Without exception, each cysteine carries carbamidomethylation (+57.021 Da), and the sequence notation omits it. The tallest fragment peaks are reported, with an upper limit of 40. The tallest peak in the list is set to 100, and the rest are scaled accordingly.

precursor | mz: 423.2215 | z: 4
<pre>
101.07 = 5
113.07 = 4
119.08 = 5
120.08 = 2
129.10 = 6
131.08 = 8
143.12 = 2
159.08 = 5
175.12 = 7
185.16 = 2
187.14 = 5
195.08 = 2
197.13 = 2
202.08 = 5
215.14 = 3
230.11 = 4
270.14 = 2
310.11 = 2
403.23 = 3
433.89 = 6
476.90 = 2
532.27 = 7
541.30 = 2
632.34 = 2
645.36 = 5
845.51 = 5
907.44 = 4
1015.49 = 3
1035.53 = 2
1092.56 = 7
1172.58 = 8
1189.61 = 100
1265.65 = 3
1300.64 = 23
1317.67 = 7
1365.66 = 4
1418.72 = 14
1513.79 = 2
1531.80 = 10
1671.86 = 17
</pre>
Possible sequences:
#1 GTLTQPGKNSPYRDR: firm
Modifications: none
Monoisotopic mass: 1688.8594 Da
Error: -1.5 ppm
Explained intensity: 72%
Cleavages seen: 8 of 14
Precursor neutral mass: 1688.857 Da
Order not shown by the fragments: G1-T2, N9-D14
Peaks accounted for: y1 at 175.12, y7 at 907.44, y8 at 1035.53, y9 at 1092.56, y10 at 1189.61, y11 at 1317.67, y12 at 1418.72, y13 at 1531.80, b2 at 159.08, y10-NH3 at 1172.58, y11-NH3 at 1300.64, y13-H2O at 1513.79, a2 at 131.08, int(TL-CO) at 187.14, int(TL-H2O) at 197.13, int(NS) at 202.08, int(TL) at 215.14, int(TQ) at 230.11, imm. Q at 101.07

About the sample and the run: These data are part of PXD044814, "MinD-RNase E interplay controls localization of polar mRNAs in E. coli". Sample from Escherichia coli. Conditions of this sample: strain: chi1488 (minicell-producing); material: minicells (cell poles); extract: anti-GFP pull-down of MS2-GFP-bound RNA, on-bead tryptic digest. Proteolysis: trypsin. Instrument used: Q Exactive Plus. The peak lists were processed by MaxQuant, which moves fragments of known charge to their 1+ m/z.